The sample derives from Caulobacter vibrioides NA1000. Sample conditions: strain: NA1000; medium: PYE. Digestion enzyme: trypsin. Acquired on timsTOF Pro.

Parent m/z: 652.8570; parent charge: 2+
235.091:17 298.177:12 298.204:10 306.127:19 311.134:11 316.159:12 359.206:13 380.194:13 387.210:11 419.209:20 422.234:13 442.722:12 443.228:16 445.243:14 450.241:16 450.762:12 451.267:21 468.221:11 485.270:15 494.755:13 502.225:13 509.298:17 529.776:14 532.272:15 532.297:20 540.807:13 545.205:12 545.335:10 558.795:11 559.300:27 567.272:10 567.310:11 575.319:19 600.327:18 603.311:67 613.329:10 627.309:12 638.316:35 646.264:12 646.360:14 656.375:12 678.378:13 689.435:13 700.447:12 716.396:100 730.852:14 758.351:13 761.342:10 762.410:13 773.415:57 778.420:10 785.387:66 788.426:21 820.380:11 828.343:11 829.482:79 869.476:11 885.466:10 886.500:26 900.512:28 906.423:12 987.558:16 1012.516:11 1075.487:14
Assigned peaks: 235.091 is y_2, 306.127 is y_3, 419.209 is y_4, 532.297 is y_5, 613.329 is b_6-H2O, 773.415 is b_8, 886.500 is b_9
Interpretation: VAPLYSAALLASE (very likely)
Chemical formula: C60H97N13O19; Calculated mass: 1303.7024 Da; Bonds covered: 4 of 12; Cleavage: one end was not made by the enzyme; Residues whose order the peaks leave open: V1-A8, S12-E13